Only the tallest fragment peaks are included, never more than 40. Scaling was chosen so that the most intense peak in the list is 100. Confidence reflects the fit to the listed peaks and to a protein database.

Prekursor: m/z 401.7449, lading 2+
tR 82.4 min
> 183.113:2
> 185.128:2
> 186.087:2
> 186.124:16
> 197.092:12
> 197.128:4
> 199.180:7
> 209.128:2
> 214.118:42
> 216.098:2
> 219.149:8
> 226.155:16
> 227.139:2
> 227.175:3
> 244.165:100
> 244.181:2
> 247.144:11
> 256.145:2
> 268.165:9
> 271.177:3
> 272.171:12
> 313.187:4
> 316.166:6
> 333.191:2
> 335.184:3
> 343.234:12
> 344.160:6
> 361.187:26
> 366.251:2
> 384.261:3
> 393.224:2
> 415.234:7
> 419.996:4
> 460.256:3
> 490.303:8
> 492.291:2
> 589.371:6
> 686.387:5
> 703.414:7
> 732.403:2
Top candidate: VNVFVPK
Est. probability: 99%
Could also be: none
Mass error: +0.5 ppm | Backbone bonds with an ion: 5 of 6 | Precursor neutral mass: 801.475 Da | Stretches of unproven order: P6-K7
Peak annotations:
244.165 → y2
343.234 → y3
490.303 → y4
589.371 → y5
703.414 → y6
214.118 → b2
313.187 → b3
460.256 → b4
226.155 → y2-18
227.139 → y2-17
686.387 → y6-17
197.092 → b2-17
186.124 → a2
197.128 → int VP
219.149 → int VF-28
247.144 → int VF
361.187 → int NVF

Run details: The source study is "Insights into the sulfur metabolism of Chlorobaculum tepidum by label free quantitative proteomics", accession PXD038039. The sample is from Chlorobaculum tepidum TLS. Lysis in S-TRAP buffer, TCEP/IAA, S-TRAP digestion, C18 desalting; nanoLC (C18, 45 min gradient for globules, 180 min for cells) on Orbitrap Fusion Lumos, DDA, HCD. Protease for the digest: trypsin. The fragmentation method was HCD.